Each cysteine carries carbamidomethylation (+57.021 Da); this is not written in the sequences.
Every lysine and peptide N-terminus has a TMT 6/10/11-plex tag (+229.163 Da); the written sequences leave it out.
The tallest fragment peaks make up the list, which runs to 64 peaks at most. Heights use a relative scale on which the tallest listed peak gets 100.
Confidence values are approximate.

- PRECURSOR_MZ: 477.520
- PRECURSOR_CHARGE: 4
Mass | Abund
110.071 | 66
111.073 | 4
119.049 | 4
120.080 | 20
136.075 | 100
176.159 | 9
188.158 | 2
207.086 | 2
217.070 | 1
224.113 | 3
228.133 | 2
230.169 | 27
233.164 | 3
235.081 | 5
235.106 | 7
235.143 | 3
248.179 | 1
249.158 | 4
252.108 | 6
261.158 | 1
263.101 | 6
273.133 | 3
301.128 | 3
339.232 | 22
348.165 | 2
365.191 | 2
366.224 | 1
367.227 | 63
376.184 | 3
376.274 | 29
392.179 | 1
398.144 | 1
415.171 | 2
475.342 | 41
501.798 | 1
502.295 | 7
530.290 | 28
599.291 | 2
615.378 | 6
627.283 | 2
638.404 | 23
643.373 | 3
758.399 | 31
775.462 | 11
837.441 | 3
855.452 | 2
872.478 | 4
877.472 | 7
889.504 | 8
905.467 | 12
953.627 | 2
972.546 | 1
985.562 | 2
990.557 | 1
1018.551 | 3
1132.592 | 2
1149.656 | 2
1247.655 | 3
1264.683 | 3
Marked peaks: 376.274 [y(1) +K]; 475.342 [y(2) +V]; 638.404 [y(3) +Y]; 775.462 [y(4) +H]; 889.504 [y(5) +N]; 501.798 [y(6)(2+) +I]; 1149.656 [y(7) +F]; 1264.683 [y(8) +D]; 367.227 [b(1) +H]; 530.290 [b(2) +Y]; 643.373 [b(3) +L]; 758.399 [b(4) +D]; 905.467 [b(5) +F]; 1018.551 [b(6) +I]; 1132.592 [b(7) +N]; 872.478 [y(5)-17]; 985.562 [y(6)-17]; 1247.655 [y(8)-17]; 339.232 [a(1)]; 502.295 [a(2)]; 615.378 [a(3)]; 877.472 [a(5)]; 990.557 [a(6)]; 224.113 [internal-NH-28]; 228.133 [internal-IN]; 233.164 [internal-FI-28]; 235.106 [internal-DF-28]; 252.108 [internal-NH]; 261.158 [internal-FI]; 263.101 [internal-DF]; 273.133 [internal-HY-28]; 301.128 [internal-HY]; 365.191 [internal-INH]; 376.184 [internal-LDF]; 392.179 [internal-YLD]; 415.171 [internal-NHY]; 110.071 [imm H]; 120.080 [imm F]; 136.075 [imm Y]; 230.169 [whole tag]; 111.073 [imm H+i]
Top candidate: HYLDFINHYVK, 99%
Modified residues: only the fixed ones | Monoisotopic mass: 1906.0507 Da | Bond coverage: 10 of 10 | Taxon: Nematostella vectensis | Neutral mass: 1906.051 Da | Order taken from the database: none

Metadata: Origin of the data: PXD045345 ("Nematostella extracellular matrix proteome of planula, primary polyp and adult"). Organism of origin: Nematostella vectensis. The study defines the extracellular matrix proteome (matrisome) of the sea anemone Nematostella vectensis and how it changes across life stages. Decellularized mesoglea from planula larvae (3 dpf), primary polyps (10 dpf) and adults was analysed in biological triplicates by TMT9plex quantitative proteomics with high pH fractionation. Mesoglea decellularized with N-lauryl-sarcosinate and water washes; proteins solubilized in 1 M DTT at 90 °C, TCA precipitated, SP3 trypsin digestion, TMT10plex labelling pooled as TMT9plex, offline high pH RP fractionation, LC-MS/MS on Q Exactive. Conditions of this sample: material: decellularized mesoglea (extracellular matrix). Digestion of the proteins employed trypsin. Spectra were acquired on Q Exactive.